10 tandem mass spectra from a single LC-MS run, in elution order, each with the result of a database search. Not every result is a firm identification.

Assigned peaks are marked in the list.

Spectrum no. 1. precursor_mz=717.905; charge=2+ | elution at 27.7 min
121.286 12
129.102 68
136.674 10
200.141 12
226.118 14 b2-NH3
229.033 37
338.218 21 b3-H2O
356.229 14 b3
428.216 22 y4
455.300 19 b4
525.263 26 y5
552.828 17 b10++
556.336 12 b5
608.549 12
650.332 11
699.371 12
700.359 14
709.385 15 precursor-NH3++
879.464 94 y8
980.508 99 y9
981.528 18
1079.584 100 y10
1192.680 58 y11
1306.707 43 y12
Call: KNIVTPRTPPPSQ
Posterior probability: 99%
PTMs: none
From protein: Myelin basic protein (MBP, P02686)

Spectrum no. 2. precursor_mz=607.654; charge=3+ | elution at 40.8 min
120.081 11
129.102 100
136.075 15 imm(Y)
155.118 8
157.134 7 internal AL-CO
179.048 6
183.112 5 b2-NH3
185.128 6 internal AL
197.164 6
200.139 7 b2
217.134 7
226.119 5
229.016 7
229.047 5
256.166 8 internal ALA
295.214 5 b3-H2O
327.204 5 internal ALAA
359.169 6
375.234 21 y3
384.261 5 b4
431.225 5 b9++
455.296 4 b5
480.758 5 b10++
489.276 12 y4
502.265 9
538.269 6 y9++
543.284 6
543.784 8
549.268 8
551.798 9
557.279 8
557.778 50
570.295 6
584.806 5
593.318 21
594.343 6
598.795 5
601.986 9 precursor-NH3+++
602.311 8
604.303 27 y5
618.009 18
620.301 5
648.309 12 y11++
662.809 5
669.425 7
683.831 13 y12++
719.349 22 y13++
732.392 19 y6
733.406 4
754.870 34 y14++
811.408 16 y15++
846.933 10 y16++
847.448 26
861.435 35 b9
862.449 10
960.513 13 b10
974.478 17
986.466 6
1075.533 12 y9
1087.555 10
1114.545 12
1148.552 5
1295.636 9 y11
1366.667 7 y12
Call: KALAAAGYDVEKN(+0.98)NSRI
Posterior probability: 90%
Runners-up: KALAAAGYDVEKNN(+0.98)SRI (prob. 5%)
Positional isomers that this scan does not fully resolve.
PTMs: deamidation on N13

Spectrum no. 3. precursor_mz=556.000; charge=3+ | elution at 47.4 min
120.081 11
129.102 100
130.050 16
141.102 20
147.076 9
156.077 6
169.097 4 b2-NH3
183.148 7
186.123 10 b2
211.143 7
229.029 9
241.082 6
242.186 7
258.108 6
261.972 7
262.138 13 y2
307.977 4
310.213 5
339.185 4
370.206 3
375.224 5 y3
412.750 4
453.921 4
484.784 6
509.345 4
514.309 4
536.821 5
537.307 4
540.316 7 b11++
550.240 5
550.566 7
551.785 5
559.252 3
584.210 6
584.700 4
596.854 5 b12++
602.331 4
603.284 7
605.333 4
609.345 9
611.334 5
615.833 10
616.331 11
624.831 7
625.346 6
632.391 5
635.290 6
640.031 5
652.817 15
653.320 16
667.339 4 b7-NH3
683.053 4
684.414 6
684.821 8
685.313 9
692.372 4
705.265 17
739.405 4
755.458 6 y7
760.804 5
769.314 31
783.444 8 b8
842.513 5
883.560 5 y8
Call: GKEVAAQVKAPLVLKD
Posterior probability: 85%
PTMs: none

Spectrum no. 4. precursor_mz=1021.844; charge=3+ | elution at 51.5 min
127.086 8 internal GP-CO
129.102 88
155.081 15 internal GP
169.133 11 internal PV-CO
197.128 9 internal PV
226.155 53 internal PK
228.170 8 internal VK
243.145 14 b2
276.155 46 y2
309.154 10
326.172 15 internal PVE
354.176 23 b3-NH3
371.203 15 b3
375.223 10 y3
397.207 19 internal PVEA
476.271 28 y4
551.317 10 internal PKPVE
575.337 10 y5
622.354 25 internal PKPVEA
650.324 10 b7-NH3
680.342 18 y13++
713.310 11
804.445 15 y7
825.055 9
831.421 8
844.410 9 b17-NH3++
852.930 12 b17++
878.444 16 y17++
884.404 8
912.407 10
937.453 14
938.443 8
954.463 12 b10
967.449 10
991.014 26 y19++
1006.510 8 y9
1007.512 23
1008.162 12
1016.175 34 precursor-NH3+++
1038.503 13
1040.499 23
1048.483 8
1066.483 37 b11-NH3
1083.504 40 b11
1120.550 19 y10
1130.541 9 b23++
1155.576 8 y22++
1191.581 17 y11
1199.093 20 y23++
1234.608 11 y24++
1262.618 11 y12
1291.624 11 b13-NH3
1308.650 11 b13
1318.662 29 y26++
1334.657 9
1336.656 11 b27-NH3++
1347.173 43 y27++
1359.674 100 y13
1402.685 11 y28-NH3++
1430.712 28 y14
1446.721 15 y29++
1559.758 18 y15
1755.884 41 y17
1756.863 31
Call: (+43.01)-KAQGPAASAEEPKPVEAPAANSDQTVTVKE
Posterior probability: 80%

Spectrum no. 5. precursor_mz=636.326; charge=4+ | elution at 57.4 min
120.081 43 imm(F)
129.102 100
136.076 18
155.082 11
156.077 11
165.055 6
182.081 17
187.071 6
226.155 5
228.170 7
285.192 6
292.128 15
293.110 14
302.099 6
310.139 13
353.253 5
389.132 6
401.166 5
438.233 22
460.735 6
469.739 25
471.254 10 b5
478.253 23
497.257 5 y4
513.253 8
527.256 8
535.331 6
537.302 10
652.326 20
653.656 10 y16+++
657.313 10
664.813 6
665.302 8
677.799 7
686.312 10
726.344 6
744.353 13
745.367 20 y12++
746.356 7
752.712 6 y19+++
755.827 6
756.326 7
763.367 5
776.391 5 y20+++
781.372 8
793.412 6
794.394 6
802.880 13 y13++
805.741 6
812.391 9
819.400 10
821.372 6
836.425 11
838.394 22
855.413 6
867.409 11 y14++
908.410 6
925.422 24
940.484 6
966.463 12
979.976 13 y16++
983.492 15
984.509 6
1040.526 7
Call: KSAPSIPKEN(+0.98)FSC(+57.02)LTRLDHNRA
Posterior probability: 85%
PTMs: deamidation on N10 and carbamidomethylation on C13
From protein: Malate dehydrogenase, cytoplasmic (MDH1, P40925)

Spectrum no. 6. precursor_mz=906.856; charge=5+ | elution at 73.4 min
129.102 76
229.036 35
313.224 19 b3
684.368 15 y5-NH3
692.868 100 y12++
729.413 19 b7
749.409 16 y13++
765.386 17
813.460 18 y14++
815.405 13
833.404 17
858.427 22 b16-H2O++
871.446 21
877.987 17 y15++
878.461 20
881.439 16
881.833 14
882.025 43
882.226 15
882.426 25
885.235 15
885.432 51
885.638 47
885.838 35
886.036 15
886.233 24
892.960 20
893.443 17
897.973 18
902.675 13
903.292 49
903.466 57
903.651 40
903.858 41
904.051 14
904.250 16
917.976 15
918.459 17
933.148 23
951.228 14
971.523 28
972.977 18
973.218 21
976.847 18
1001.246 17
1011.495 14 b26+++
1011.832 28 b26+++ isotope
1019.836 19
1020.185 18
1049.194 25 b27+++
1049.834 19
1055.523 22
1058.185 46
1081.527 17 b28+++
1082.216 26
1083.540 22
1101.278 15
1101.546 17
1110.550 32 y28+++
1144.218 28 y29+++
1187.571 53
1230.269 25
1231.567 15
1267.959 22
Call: KAITDLSLQETSADEMTFREGHQWEKIPLSGSNQEIRRQ picked at isotope +1
Posterior probability: 60%

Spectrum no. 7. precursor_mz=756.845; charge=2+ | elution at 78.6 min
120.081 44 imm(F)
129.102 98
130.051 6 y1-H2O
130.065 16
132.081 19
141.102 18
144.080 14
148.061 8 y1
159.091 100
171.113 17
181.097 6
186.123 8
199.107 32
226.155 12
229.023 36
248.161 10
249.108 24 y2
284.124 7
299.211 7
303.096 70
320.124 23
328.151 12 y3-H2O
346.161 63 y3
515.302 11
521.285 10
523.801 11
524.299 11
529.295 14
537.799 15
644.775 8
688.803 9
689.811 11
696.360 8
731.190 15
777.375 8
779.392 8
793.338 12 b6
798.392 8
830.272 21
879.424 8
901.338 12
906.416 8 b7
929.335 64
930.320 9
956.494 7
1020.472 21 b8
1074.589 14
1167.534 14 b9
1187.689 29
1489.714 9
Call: KFDTD(+57.02)ELNFPTE
Posterior probability: 25%
Runners-up: KFD(+57.02)TDELNFPTE (prob. 25%); (+57.02)-KFDTDELNFPTE (prob. 15%); K(+57.02)FDTDELNFPTE (prob. 5%)
Positional isomers that this scan does not fully resolve.

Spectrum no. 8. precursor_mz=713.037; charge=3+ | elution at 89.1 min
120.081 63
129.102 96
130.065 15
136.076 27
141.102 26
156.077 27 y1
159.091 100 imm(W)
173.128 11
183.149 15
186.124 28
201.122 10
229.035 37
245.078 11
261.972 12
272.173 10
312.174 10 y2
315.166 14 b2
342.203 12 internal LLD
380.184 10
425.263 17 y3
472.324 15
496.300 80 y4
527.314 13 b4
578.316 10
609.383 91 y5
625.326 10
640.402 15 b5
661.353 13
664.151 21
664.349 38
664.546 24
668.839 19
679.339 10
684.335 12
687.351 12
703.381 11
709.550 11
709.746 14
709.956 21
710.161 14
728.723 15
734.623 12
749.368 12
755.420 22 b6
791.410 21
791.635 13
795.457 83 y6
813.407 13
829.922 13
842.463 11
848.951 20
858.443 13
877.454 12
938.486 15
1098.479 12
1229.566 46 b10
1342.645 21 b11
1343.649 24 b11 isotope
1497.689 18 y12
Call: KE(+57.02)VLLDEDDDLWIALRH
Posterior probability: 45%
Runners-up: K(+57.02)EVLLDEDDDLWIALRH (prob. 20%); (+57.02)-KEVLLDEDDDLWIALRH (prob. 5%)
Positional isomers that this scan does not fully resolve.

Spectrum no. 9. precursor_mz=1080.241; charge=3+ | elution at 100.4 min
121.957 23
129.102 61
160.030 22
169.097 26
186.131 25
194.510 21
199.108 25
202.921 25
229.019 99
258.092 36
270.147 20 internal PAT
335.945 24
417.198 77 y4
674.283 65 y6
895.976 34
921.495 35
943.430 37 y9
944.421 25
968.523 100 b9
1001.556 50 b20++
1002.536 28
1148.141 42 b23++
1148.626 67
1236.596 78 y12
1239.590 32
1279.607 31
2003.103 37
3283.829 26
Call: KRLNDNGGLPPGEGLLGTVLPPVPATPC(+57.02)PTAE picked at isotope +1
Posterior probability: 60%

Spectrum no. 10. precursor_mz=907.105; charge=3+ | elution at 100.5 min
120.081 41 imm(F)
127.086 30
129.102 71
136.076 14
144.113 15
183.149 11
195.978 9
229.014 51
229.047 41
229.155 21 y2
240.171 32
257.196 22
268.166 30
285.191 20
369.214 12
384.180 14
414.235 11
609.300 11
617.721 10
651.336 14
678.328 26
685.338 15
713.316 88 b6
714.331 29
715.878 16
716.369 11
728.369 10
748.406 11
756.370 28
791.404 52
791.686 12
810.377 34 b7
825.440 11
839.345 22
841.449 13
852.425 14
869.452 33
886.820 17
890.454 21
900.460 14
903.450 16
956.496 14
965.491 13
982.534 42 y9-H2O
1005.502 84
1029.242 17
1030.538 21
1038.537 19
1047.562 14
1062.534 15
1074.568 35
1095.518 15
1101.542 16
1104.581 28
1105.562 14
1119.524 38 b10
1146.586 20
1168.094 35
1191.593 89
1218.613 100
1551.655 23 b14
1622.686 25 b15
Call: (+42.01)-AEGERQPPPDSSEEAPPATQNFIIP
Posterior probability: 25%

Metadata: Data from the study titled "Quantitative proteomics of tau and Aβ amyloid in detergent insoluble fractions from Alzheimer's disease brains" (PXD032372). The biological material was derived from Homo sapiens. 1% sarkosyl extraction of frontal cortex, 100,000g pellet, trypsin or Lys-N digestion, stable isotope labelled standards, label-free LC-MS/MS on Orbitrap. enzyme=Lys-N. Instrument: Orbitrap Eclipse, HCD.